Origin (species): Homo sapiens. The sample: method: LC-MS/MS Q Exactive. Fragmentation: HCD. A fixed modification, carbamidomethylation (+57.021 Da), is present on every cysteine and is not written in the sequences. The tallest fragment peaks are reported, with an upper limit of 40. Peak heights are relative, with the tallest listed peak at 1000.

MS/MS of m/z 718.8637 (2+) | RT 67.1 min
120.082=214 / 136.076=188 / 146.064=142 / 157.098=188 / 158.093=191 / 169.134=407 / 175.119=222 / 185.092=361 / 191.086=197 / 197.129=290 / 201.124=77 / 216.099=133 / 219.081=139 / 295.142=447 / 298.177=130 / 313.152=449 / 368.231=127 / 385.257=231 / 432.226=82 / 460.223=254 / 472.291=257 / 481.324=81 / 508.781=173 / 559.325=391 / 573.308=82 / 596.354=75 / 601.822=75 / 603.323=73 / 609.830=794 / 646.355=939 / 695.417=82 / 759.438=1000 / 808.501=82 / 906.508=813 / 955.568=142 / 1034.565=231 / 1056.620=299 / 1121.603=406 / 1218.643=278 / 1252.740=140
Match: MSPSQFLSSSPLR (99%)
PTMs: none
Mass error: -0.1 ppm
Explained intensity: 80%
Backbone bonds with an ion: 10 of 12
Observed mass: 1435.713 Da
Residues the ladder does not order: M1-S2, P11-L12
Interpreted peaks:
175.119 y1
385.257 y3
472.291 y4
559.325 y5
646.355 y6
759.438 y7
906.508 y8
1034.565 y9
1121.603 y10
1218.643 y11
609.830 y11^2
219.081 b2
158.093 y1-17
368.231 y3-17
508.781 y9-18^2
191.086 a2
157.098 int. SP-28
185.092 int. SP
201.124 int. LS
216.099 int. SQ
295.142 int. PSQ-18
298.177 int. SPL
313.152 int. PSQ
460.223 int. PSQF
573.308 int. PSQFL
120.082 imm F